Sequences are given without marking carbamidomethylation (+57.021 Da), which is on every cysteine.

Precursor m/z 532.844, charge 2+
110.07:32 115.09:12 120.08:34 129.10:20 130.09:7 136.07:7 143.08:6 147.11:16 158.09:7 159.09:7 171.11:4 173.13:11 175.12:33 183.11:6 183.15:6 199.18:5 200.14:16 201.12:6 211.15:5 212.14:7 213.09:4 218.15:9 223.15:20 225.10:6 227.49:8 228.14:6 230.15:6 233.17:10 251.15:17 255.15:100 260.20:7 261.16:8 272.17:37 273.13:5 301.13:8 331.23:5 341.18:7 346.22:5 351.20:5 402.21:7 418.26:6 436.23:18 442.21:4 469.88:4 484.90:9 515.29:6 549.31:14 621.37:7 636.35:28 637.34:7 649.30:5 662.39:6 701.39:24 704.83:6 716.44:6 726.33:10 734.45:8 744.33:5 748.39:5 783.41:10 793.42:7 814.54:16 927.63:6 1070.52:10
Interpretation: HLLGLSLIAK - confident
Modified residues: none | Calculated monoisotopic mass: 1063.6754 Da | Protein match: Peroxisomal carnitine O-octanoyltransferase (CROT, O19094)
Annotated peaks:
- imm H, 110.07
- a2, 223.15
- y1-H2O, 129.10
- b2, 251.15
- y1, 147.11
- y8, 814.54
- y2-H2O, 200.14
- y2, 218.15
- b7, 734.45
- y1-NH3, 130.09
- b6, 621.37
- y9, 927.63
- y2-NH3, 201.12
- b7-H2O, 716.44
- b3-H2O, 346.22
- y3, 331.23

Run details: organism=Bos taurus. Sample details: strain: Holstein; material: rumen epithelium. The proteins were cleaved with trypsin. Acquisition: HCD on Q Exactive HF.